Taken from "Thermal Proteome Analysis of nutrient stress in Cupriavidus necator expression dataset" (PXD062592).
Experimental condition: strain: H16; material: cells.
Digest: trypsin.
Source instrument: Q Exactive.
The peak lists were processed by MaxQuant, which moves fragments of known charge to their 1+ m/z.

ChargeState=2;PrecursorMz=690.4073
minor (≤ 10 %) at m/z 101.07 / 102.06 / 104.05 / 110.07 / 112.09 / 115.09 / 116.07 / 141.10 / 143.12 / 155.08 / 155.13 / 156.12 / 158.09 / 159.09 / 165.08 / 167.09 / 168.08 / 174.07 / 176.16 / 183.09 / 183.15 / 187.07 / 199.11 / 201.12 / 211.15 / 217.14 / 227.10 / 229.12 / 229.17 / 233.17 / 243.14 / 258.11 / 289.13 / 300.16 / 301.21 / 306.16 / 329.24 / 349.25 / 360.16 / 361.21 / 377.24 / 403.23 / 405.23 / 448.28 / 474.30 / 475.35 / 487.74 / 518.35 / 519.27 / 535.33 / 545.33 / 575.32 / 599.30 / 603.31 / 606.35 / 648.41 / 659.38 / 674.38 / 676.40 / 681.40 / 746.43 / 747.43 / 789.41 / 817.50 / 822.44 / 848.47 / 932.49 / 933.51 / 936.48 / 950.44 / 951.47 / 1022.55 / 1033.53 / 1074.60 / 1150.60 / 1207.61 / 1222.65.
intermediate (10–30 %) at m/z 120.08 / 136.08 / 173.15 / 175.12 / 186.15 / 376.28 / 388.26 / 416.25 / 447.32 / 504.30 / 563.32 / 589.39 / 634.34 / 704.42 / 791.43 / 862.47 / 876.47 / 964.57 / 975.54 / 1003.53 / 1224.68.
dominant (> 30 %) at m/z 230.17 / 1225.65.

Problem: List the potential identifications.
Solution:
1. (tmt)-WFIDAAAK(tmt) | high

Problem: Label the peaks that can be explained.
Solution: 230.17 [whole tag], 416.25 [b1], 589.39 [y4], 791.43 [b4], 376.28 [y1], 563.32 [b2], 964.57 [y7], 120.08 [imm. F], 447.32 [y2], 704.42 [y5], 388.26 [a1], 862.47 [b5], 817.50 [y6], 933.51 [b6], 518.35 [y3], 676.40 [b3], 159.09 [imm. W], 535.33 [a2], 258.11 [internal DAA], 648.41 [a3], 681.40 [precursor-H2O++], 300.16 [internal IDA]

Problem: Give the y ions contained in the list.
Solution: y1, y2, y3, y4, y5, y6 and y7.